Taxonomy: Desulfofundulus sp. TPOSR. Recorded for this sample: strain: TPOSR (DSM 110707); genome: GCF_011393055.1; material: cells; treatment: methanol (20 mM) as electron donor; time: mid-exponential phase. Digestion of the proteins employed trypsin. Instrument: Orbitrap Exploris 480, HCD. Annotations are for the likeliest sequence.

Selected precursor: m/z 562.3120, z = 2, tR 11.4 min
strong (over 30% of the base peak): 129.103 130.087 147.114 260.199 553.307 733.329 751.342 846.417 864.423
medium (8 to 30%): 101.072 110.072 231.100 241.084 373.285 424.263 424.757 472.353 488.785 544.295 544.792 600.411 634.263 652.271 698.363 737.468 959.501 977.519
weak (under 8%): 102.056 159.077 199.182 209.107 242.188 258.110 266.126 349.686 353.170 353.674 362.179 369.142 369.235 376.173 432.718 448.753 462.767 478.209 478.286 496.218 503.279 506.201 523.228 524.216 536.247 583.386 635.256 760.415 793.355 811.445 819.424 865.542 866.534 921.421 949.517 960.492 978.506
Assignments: 147.114 -> y1 | 260.199 -> y2 | 373.285 -> y3 | 472.353 -> y4 | 600.411 -> y5 | 737.468 -> y6 | 369.235 -> y6^2 | 865.542 -> y7 | 524.216 -> b4 | 652.271 -> b5 | 751.342 -> b6 | 376.173 -> b6^2 | 864.423 -> b7 | 432.718 -> b7^2 | 977.519 -> b8 | 129.103 -> y1-H2O | 130.087 -> y1-NH3 | 242.188 -> y2-H2O | 583.386 -> y5-NH3 | 424.757 -> y7-NH3^2 | 488.785 -> y8-H2O^2 | 241.084 -> b2-H2O | 369.142 -> b3-H2O | 506.201 -> b4-H2O | 634.263 -> b5-H2O | 635.256 -> b5-NH3 | 733.329 -> b6-H2O | 846.417 -> b7-H2O | 959.501 -> b8-H2O | 960.492 -> b8-NH3 | 102.056 -> a1 | 231.100 -> a2 | 496.218 -> a4 | 949.517 -> a8 | 553.307 -> parent-H2O^2 | 258.110 -> internal EQ | 266.126 -> internal QH | 523.228 -> internal EQHQ | 101.072 -> Imm-Q | 110.072 -> Imm-H
Best candidate: EEQHQVLLK, probability 99%
Modified residues: none
Chemical formula: C49H82N14O16
Monoisotopic mass: 1122.6033 Da
Precursor error: +5.4 ppm
Share of listed intensity explained: 82%
Cleavages seen: 7 of 8
Protein match: 3-oxoacyl-[acyl-carrier-protein] synthase 2 (SAMN02745219_01232, A0A1M6EKQ5)
Measured neutral mass: 1122.609 Da
Termini: one end was not made by the enzyme
Order taken from the database: none